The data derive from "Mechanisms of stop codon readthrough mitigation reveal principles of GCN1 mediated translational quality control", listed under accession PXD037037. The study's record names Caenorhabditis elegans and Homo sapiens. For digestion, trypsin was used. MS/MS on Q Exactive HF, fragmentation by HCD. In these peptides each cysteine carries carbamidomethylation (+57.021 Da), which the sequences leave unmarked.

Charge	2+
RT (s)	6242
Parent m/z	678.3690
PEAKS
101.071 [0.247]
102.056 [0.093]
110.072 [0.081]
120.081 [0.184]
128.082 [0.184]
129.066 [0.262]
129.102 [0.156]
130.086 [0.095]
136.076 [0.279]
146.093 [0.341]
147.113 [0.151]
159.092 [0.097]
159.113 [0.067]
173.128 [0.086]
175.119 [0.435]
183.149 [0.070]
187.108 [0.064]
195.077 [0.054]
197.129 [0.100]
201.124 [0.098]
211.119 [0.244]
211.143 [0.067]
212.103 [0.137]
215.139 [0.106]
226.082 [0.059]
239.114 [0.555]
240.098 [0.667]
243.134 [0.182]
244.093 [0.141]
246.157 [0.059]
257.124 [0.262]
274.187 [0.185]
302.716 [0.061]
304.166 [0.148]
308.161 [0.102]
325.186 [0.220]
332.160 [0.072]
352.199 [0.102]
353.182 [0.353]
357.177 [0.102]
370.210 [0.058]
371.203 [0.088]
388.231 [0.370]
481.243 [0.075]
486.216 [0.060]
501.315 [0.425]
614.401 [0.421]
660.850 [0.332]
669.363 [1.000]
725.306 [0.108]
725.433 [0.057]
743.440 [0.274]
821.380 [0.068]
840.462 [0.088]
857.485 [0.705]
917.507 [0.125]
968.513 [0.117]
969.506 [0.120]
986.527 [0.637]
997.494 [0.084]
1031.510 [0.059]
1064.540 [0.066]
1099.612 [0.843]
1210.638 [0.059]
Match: QQLENELLNVR
Probability correct: 99%
Monoisotopic mass: 1354.7205 Da | Mass error: +2.2 ppm | Share of listed intensity explained: 69% | Bonds covered: 9 of 10 | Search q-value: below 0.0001 | From protein: Rootletin-like coiled-coil domain-containing protein (lfi-1, A0A5E4LWV7) | Position in protein: 1993-2003 | Organism: Caenorhabditis elegans | Precursor neutral mass: 1354.723 Da
Fragment annotation:
175.119,y1
274.187,y2
388.231,y3
501.315,y4
614.401,y5
743.440,y6
857.485,y7
986.527,y8
1099.612,y9
257.124,b2
370.210,b3
968.513,b8
371.203,y3-NH3
725.433,y6-H2O
840.462,y7-NH3
969.506,y8-NH3
1210.638,y10-NH3
239.114,b2-H2O
240.098,b2-NH3
352.199,b3-H2O
353.182,b3-NH3
481.243,b4-H2O
725.306,b6-NH3
1064.540,b9-H2O
101.071,a1
669.363,p-H2O 2+
215.139,internal-LE-CO
226.082,internal-EN-H2O
243.134,internal-LE
244.093,internal-EN
357.177,internal-LEN
486.216,internal-LENE
102.056,immonium E